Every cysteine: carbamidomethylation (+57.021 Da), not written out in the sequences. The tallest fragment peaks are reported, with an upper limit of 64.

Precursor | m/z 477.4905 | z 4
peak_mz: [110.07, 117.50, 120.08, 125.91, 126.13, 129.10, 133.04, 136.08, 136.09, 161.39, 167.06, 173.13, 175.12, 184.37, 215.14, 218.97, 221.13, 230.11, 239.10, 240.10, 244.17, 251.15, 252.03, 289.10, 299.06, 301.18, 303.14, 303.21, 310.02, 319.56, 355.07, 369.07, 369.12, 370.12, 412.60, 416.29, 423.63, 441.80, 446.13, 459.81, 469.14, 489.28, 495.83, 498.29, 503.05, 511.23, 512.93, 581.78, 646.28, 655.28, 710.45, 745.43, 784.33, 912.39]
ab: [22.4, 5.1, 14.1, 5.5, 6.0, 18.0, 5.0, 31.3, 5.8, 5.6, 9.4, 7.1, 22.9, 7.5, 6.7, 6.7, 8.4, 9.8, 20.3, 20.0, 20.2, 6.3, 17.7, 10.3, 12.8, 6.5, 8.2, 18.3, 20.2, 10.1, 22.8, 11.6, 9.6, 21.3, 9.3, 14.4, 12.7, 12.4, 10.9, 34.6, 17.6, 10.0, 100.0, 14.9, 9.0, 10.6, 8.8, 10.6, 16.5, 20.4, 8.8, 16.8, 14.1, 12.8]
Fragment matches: imm H (110.07), imm Y (136.08), y1 (175.12), y4^2+ (244.17), b2-NH3 (303.14), y2 (303.21), y3 (416.29), y8-H2O^2+ (489.28), y8^2+ (498.29), b9^2+ (581.78), b10^2+ (646.28), b5 (655.28), y6 (745.43), b6 (784.33), b7 (912.39)
Interpretation: YRYGDEQHLEEALKR
Confidence: 99%
Formula: C83H127N25O27
Monoisotopic mass: 1905.9333 Da
Error: -0.2 ppm
Share of listed intensity explained: 32%
Cleavages seen: 9 of 14
Order not shown by the fragments: Y1-D5, H8-L9

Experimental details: The sample derives from Arabidopsis thaliana. The sample: genotype: PRR9:PRR9-GFP transgenic; material: seedlings; treatment: blue light 40 µmol m-2 s-1; time: 5 h blue light from ZT0 (ZT5); medium: MS medium with 3% sucrose; extract: GFP-Trap immunoprecipitation of PRR9-GFP, on-bead trypsin digest. The sample was digested using trypsin. Instrument used: Orbitrap Fusion Lumos. Fragmentation used: HCD.